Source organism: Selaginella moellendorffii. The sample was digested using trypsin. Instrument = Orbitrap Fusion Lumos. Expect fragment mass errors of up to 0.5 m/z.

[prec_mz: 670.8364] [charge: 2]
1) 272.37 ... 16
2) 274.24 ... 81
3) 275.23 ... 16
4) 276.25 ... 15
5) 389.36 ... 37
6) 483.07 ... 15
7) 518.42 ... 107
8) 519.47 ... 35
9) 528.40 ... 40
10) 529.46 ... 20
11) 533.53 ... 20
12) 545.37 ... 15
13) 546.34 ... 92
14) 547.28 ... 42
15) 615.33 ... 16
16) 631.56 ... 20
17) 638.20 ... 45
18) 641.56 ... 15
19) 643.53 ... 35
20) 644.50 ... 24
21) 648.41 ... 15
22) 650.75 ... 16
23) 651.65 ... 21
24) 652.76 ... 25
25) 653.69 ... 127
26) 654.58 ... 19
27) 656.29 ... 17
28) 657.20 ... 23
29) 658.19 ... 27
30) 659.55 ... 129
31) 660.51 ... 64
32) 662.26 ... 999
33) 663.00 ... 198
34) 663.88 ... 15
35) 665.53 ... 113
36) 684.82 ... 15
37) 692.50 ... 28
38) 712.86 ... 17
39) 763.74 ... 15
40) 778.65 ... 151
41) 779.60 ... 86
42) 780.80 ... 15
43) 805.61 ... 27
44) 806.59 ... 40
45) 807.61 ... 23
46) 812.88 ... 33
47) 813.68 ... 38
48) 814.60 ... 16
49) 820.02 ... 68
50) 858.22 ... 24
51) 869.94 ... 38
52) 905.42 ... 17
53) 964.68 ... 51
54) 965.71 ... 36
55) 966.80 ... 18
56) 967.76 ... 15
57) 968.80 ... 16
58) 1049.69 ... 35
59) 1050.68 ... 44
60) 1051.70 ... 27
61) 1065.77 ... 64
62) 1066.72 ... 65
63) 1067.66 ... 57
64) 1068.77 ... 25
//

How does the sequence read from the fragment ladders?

The 2+ precursor ion, m/z 670.8364, has neutral mass 1339.658 Da.

We read the y series from the C-terminus, starting from water plus a proton (19.018):
y2 274.24: +255.22 = a gap that could be R + V
y3 389.36: +115.12 = D
y4 518.42: +129.06 = E
y5 665.53: +147.11 = F
y6 778.65: +113.12 = L/I
y7 964.68: +186.03 = W
y8 1065.77: +101.09 = T
MH+ minus the last y ion: 274.90 = a gap that could be F + K/Q, or K/Q + M(+15.99)

From these steps alone: [274.90]TWLFED[255.22]. Leu and Ile weigh the same, so both are written L.

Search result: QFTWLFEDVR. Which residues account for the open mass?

- QF: calculated 275.127, observed 274.90
- VR: calculated 255.170, observed 255.22
Whole peptide: calculated 1339.656 Da, measured 1339.658.

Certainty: confident
What each peak is:
y2 +VR	274.24
y3 +D	389.36
y4 +E	518.42
y5 +F	665.53
y6 +L	778.65
y7 +W	964.68
y8 +T	1065.77
y8 2+	533.53
b8	1067.66
b4-NH3	546.34
b5-NH3	659.55
b6-H2O	805.61
b6-NH3	806.59
b8-H2O	1049.69
b8-NH3	1050.68
parent-H2O 2+	662.26
y4 M+1	519.47
b4-NH3 M+1	547.28
b5-NH3 M+1	660.51
y6 M+1	779.60
b6-NH3 M+1	807.61
y7 M+1	965.71
b8-NH3 M+1	1051.70
b8 M+1	1068.77